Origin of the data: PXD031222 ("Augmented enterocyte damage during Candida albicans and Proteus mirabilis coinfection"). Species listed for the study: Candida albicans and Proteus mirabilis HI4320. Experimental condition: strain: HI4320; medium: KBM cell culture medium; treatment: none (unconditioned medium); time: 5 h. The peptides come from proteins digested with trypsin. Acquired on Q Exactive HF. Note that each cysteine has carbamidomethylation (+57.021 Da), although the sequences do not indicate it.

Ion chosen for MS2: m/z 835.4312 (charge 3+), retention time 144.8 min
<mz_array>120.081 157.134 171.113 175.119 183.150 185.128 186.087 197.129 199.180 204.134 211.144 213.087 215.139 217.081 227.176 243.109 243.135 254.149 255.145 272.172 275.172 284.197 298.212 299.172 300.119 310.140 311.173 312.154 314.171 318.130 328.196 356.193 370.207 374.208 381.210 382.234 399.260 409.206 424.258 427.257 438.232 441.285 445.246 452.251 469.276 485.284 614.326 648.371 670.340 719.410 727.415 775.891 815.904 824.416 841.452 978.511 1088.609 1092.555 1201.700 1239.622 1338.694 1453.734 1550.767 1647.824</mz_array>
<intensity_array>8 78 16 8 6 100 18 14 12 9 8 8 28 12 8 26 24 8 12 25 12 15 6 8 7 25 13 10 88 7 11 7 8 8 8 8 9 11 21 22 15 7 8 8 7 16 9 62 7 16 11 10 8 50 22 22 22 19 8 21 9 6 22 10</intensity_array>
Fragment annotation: 175.119 is y1 +R; 272.172 is y2 +P; 485.284 is y4 +NV; 614.326 is y5 +E; 727.415 is y6 +L; 841.452 is y7 +N; 978.511 is y8 +H; 1092.555 is y9 +N; 1239.622 is y10 +F; 1338.694 is y11 +V; 1550.767 is y13 +PD; 775.891 is y13 2+; 1647.824 is y14 +P; 824.416 is y14 2+; 185.128 is b2 +AL; 314.171 is b3 +E; 427.257 is b4 +I; 255.145 is y2-NH3; 815.904 is y14-NH3 2+; 157.134 is a2; 399.260 is a4; 197.129 is internal VP; 199.180 is internal IL-CO; 213.087 is internal PD; 215.139 is internal LT; 217.081 is internal TD; 227.176 is internal IL; 243.135 is internal LE; 300.119 is internal TDT-H2O; 310.140 is internal PPD; 311.173 is internal NVP; 312.154 is internal PDV; 318.130 is internal TDT; 409.206 is internal PPDV; 120.081 is F immonium
Interpretation: ALEILTDTPPDVFNHNLENVPR
How sure: near certain, 99%
Mods: none | Elemental formula: C111H174N30O36 | Bonds covered: 15 of 21 | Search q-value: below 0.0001 | Source protein: Lipoyl synthase (lipA, B4EV01) | Position in protein: 179-200 | Protein's organism: Proteus mirabilis | Stretches of unproven order: A1-L2, L5-T8, P10-D11, N19-V20
Probably co-isolated: GQGLLIGAQLAPLYAGK, 2+, precursor 835.49. Ions: 186.087 is b2; 204.134 is y2; 243.109 is b3; 275.172 is y3; 356.193 is b4; 438.232 is y4; 469.276 is b5; 648.371 is y6; 719.410 is y7; 1088.609 is y11; 1201.700 is y12